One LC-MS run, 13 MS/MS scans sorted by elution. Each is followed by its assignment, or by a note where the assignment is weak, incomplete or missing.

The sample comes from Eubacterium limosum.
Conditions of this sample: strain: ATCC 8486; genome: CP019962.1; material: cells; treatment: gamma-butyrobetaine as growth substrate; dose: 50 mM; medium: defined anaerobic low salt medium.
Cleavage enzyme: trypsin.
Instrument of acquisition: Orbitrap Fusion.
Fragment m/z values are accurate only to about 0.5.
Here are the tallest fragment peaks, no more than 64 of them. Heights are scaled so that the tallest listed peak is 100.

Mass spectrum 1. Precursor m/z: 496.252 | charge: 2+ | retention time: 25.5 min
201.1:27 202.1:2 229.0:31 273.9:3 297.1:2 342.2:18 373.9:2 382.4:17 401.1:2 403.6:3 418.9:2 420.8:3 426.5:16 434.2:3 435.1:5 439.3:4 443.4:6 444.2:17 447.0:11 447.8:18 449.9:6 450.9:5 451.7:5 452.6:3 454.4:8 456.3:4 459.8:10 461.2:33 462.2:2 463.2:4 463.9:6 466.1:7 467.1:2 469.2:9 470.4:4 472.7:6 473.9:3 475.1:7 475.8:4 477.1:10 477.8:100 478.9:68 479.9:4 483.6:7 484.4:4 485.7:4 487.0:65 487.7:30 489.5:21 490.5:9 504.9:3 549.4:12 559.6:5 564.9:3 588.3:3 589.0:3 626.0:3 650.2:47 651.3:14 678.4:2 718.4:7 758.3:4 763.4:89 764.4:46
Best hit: DIITDAESK 45%
Labelled peaks:
m/z 434.2: y4
m/z 549.4: y5
m/z 650.2: y6
m/z 763.4: y7
m/z 382.4: y7^2
m/z 229.0: b2
m/z 342.2: b3
m/z 758.3: b7
m/z 201.1: a2
m/z 487.0: p-H2O^2
m/z 651.3: y6 M+1
m/z 764.4: y7 M+1

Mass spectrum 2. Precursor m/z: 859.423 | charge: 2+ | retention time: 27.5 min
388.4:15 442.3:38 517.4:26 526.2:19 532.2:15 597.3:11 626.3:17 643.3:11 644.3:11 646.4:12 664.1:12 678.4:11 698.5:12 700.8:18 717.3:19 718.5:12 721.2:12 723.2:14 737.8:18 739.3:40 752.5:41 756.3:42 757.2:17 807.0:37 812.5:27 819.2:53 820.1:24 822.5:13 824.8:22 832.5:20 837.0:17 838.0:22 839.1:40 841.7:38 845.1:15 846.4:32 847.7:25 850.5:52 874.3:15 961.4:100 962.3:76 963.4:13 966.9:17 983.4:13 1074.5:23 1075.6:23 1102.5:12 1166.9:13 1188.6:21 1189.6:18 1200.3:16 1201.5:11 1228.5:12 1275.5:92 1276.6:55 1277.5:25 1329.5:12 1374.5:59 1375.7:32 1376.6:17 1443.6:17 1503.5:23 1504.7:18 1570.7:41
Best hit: unidentified

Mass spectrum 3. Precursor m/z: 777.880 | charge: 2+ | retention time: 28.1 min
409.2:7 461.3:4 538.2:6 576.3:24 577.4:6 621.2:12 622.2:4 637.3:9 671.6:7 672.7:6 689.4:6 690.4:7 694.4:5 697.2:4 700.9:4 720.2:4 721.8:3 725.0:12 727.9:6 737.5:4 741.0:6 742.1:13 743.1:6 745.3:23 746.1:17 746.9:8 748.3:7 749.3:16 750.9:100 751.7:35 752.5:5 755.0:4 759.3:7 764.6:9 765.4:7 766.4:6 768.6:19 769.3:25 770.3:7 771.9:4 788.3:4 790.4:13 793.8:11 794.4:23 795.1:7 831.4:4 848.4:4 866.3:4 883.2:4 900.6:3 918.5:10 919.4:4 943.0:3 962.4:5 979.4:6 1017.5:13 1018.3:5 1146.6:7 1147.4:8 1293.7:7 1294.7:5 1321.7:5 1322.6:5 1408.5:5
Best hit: no confident match

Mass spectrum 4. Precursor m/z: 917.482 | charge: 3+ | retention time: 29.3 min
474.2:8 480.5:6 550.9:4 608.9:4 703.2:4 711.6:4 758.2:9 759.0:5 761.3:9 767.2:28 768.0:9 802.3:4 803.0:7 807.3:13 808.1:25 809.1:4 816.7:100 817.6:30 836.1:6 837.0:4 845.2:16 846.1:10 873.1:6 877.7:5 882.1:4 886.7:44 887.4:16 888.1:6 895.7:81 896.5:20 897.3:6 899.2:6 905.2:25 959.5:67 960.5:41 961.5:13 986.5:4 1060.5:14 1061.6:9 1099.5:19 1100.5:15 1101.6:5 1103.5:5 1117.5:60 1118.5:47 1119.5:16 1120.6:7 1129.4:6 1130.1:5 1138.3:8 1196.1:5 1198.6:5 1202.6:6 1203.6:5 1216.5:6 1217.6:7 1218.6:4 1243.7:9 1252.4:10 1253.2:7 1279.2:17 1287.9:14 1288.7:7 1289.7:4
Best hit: no reliable match

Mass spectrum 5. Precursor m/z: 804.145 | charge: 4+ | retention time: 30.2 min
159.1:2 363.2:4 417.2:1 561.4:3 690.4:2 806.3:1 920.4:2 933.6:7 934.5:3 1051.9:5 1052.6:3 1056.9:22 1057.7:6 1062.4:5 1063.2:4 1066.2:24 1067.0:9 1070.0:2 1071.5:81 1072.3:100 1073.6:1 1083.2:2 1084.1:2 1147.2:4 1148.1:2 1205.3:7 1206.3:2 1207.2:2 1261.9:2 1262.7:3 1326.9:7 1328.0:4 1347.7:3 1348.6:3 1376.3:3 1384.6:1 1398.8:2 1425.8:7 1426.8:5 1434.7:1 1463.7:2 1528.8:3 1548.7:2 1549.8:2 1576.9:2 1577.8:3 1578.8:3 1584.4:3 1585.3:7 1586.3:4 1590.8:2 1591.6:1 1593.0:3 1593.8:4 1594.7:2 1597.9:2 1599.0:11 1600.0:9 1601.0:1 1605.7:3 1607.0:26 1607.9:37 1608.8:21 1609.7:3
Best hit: no confident match

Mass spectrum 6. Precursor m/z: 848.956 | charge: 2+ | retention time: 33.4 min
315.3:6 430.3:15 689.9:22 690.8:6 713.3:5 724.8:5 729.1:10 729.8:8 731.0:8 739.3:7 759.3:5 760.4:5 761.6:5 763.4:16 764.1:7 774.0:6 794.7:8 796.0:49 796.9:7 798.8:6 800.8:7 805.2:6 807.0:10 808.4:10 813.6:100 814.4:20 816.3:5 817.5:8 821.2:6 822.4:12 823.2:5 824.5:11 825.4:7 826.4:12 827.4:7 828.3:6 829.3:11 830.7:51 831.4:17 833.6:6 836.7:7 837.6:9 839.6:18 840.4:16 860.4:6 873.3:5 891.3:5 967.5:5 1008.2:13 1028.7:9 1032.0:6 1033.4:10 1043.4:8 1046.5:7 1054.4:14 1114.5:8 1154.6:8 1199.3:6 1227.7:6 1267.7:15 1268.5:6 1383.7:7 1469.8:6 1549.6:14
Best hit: unknown

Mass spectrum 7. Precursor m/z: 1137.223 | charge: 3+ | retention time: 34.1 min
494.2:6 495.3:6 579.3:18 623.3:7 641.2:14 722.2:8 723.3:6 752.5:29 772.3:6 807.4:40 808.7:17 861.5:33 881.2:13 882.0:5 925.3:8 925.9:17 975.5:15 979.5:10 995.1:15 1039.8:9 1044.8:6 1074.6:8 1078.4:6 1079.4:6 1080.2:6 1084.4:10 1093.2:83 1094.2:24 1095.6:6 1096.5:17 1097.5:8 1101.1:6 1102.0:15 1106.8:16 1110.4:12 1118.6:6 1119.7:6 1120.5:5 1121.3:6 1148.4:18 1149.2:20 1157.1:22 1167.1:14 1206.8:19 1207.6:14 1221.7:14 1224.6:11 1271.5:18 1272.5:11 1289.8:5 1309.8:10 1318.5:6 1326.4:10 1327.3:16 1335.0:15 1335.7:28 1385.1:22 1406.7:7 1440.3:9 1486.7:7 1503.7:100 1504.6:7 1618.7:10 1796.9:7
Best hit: no peptide assigned

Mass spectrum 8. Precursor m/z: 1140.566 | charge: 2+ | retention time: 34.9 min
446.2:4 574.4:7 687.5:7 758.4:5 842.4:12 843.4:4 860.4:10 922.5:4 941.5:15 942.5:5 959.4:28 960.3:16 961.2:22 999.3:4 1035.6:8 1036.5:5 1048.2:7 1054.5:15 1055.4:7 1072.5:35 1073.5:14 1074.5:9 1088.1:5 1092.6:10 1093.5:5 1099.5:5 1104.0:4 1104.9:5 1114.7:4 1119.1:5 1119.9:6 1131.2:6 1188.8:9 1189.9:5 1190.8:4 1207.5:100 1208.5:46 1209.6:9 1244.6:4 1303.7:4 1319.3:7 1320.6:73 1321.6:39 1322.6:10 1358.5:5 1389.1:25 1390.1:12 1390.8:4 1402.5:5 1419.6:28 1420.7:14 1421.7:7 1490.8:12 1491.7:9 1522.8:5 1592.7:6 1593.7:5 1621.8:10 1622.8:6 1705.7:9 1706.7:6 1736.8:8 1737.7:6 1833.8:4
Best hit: none found

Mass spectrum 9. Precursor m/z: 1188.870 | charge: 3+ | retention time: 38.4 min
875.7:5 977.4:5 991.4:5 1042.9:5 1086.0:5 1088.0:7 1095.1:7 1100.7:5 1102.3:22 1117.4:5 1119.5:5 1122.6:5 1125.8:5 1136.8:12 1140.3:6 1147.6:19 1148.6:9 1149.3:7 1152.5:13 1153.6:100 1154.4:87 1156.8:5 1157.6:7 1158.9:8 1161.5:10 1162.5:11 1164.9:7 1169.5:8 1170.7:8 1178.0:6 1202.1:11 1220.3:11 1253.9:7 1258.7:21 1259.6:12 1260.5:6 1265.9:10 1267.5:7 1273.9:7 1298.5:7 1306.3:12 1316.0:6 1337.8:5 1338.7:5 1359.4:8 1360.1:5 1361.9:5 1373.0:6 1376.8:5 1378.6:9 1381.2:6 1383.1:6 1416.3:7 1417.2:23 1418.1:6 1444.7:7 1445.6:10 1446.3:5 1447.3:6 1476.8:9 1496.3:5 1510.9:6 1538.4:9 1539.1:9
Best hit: none found

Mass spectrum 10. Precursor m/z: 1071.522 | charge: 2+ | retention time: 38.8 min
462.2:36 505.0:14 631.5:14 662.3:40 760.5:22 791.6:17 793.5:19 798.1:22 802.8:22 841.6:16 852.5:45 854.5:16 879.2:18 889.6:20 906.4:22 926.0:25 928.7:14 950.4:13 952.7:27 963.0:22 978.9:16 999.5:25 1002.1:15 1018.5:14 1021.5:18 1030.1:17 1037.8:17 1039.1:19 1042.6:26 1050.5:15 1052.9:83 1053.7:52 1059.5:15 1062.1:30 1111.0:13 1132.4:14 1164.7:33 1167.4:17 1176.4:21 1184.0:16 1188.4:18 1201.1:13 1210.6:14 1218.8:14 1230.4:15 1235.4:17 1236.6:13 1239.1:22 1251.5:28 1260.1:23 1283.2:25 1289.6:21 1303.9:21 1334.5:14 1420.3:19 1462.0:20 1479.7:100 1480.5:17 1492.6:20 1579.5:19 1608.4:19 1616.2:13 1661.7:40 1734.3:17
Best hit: unidentified

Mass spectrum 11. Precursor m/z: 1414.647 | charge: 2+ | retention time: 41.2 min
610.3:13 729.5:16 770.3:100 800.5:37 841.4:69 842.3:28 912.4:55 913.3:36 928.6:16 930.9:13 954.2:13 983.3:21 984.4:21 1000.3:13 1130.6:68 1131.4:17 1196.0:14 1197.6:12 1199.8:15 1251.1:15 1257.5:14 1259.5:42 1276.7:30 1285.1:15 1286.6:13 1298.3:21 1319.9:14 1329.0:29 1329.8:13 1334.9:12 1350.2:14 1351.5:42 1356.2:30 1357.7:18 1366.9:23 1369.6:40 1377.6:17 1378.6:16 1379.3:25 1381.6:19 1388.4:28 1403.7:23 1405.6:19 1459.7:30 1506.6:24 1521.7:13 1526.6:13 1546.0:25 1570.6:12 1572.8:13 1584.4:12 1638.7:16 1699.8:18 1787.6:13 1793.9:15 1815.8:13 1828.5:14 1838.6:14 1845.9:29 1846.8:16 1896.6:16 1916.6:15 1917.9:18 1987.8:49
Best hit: no reliable match

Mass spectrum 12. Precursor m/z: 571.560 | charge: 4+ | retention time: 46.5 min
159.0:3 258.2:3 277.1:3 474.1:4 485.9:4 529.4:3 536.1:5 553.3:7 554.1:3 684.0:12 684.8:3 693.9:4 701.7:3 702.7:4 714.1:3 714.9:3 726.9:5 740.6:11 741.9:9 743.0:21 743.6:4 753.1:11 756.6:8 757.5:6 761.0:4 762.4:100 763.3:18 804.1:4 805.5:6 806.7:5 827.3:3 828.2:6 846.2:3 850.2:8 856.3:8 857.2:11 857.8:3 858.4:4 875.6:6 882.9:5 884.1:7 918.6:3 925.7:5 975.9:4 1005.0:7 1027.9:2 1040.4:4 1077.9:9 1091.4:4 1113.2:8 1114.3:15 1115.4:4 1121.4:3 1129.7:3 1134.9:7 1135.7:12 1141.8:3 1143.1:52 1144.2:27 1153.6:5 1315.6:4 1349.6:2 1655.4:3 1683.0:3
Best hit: MKIQIENLSFSYAESAPLLK at M+1 25%
Labelled peaks:
m/z 828.2: y8
m/z 743.0: b6
m/z 857.2: b7
m/z 1040.4: b9-NH3

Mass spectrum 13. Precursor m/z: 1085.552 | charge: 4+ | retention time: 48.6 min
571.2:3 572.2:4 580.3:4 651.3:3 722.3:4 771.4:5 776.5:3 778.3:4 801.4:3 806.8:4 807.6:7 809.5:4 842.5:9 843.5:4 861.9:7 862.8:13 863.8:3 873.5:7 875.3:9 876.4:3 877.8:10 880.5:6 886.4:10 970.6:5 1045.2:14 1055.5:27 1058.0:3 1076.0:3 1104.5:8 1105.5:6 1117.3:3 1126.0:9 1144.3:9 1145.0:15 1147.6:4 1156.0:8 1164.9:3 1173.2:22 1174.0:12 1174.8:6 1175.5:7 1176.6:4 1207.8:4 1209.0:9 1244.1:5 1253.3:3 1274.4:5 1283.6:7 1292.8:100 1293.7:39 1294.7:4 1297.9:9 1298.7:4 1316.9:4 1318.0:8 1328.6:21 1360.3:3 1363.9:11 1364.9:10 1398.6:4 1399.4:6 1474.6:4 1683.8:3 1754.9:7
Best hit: no reliable match